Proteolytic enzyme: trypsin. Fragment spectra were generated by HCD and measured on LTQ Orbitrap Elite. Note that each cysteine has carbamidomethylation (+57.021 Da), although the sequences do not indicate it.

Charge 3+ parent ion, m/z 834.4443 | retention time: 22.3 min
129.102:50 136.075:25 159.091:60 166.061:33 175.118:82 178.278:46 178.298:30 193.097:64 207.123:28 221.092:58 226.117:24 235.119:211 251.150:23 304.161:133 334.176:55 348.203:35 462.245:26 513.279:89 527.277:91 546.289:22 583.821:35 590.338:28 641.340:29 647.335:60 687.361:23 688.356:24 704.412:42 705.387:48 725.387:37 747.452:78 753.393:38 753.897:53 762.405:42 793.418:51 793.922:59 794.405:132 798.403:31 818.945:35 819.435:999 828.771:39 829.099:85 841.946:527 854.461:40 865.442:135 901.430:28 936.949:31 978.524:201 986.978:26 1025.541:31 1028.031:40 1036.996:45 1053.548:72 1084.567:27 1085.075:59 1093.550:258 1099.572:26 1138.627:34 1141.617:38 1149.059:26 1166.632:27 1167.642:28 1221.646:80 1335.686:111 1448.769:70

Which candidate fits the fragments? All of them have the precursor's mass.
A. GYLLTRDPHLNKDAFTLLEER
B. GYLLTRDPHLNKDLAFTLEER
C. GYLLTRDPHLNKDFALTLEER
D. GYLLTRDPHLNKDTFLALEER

B, i.e. GYLLTRDPHLNKDLAFTLEER.

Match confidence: 99%
Assigned peaks: y1 (175.118), y2 (304.161), y4 (546.289), y5 (647.335), y6 (794.405), y7 (865.442), y8 (978.524), y9 (1093.550), y10 (1221.646), y11 (1335.686), y12 (1448.769), y13++ (793.418), y14++ (841.946), y17++ (1028.031), y18++ (1084.567), b2 (221.092), b3 (334.176), b6 (704.412), b7 (819.435), b9 (1053.548), b9++ (527.277), b10 (1166.632), b10++ (583.821), b13++ (762.405), b14++ (818.945), b15++ (854.461), b13-H2O++ (753.393), a2 (193.097), a10 (1138.627), precursor-NH3+++ (828.771), internal-PH-CO (207.123), internal-PH (235.119), internal-HL (251.150), internal-PHL (348.203), internal-PHLN (462.245), internal-PHLNK (590.338), Imm-Y (136.075), b13-H2O++ iso1 (753.897), y13++ iso1 (793.922), precursor-NH3+++ iso1 (829.099), y18++ iso1 (1085.075), b10 iso1 (1167.642)